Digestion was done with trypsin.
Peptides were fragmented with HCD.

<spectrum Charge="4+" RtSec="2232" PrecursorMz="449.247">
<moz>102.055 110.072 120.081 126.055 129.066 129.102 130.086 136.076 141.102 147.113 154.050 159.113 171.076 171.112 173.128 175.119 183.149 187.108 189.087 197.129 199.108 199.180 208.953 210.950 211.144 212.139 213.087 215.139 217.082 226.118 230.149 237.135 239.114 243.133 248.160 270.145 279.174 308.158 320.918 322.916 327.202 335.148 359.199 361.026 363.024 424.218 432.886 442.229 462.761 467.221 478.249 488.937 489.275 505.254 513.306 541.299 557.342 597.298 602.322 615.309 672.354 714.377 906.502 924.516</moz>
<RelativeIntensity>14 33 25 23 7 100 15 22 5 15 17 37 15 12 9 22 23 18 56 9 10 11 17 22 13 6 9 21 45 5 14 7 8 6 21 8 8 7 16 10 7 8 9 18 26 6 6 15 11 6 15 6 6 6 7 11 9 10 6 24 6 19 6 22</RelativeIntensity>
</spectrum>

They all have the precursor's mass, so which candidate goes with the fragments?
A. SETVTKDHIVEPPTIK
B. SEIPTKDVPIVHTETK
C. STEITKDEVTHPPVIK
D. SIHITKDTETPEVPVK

Candidate B.

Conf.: confident
Annotated peaks: 147.113: y1, 248.160: y2, 478.249: y4, 615.309: y5, 308.158: y5++, 714.377: y6, 924.516: y8, 462.761: y8++, 488.937: y13+++, 217.082: b2, 129.102: y1-H2O, 130.086: y1-NH3, 230.149: y2-H2O, 597.298: y5-H2O, 906.502: y8-H2O, 189.087: a2, 327.202: internal PTK, 442.229: internal PTKD, 467.221: internal VHTE, 541.299: internal PTKDV, 102.055: immonium E, 110.072: immonium H, 489.275: y13+++ M+1